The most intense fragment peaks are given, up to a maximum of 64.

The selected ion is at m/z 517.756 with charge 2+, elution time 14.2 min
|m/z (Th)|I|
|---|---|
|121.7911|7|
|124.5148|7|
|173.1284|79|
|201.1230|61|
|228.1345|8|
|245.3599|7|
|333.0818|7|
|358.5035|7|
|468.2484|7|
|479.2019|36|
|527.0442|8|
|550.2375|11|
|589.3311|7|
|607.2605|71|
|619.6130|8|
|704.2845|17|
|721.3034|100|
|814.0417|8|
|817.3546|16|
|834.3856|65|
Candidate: SLLNGACGGSR
How sure: 99%
Formula: C40H71N15O15S
Theoretical neutral mass: 1033.4975 Da
Matched intensity: 85%
Taxon: Eubacterium maltosivorans
Order not shown by the fragments: S1-L2, C7-R11
Peaks accounted for:
m/z 173.1284: a2
m/z 201.1230: b2
m/z 228.1345: internal LN
m/z 468.2484: b5-NH3
m/z 479.2019: y5
m/z 550.2375: y6
m/z 607.2605: y7
m/z 721.3034: y8
m/z 817.3546: y9-NH3
m/z 834.3856: y9

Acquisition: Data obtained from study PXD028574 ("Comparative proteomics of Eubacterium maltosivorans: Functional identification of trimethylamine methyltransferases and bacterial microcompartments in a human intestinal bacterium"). The sample was obtained from Eubacterium maltosivorans. Recorded for this sample: material: cells; medium: basal medium with 2.5 g/L peptone and 2.5 g/L yeast extract; time: late exponential phase. Enzymatic digestion was performed using trypsin. Instrument = Orbitrap Exploris 480; fragmentation = HCD.